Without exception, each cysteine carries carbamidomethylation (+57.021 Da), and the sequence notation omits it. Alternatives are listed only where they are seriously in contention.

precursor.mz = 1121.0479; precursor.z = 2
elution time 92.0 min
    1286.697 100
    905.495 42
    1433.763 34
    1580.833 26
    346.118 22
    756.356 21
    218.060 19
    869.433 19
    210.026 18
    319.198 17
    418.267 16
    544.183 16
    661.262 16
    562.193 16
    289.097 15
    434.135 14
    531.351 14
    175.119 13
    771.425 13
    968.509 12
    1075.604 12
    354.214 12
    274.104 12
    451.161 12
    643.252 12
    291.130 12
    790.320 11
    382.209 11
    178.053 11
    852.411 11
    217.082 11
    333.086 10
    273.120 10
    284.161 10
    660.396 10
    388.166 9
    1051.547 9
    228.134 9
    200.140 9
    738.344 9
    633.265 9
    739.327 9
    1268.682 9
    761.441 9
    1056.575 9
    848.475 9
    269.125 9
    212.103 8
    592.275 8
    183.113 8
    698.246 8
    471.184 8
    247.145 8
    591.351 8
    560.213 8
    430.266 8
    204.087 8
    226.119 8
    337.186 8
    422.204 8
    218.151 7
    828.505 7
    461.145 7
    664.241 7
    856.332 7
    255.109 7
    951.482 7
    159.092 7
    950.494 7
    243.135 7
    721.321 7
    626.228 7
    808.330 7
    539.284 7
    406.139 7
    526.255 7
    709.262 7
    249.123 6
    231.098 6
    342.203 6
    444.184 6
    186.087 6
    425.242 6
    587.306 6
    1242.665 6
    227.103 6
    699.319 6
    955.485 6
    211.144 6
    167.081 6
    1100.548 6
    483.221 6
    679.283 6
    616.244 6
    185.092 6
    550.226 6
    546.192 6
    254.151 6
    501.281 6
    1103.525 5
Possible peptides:
#1 TDGCQVFFPNGIGSTEIVTAK 0.99
Chemical formula: C98H153N25O33S | Error: +1.3 ppm | Bonds covered: 16 of 20 | Observed mass: 2240.081 Da
Ions assigned: {"200.14": "y2-18", "217.08": "b2", "218.15": "y2", "228.13": "internal GIG", "269.13": "internal PNG", "274.10": "b3", "319.20": "y3", "333.09": "internal DGC", "342.20": "internal EIV", "346.12": "internal GCQ", "382.21": "internal PNGI", "388.17": "internal CQV", "406.14": "a4", "418.27": "y4", "434.14": "b4", "461.15": "internal DGCQ", "501.28": "y10-17^2", "531.35": "y5", "544.18": "b5-18", "562.19": "b5", "633.27": "a6", "643.25": "b6-18", "660.40": "y6", "661.26": "b6", "761.44": "y7", "790.32": "b7-18", "808.33": "b7", "848.48": "y8", "905.50": "y9", "1075.60": "y11", "1268.68": "y13-18", "1286.70": "y13", "1433.76": "y14", "1580.83": "y15"}

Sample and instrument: The enzyme used for digestion was trypsin. The peptide ions were fragmented by HCD; the mass spectrometer was Q Exactive.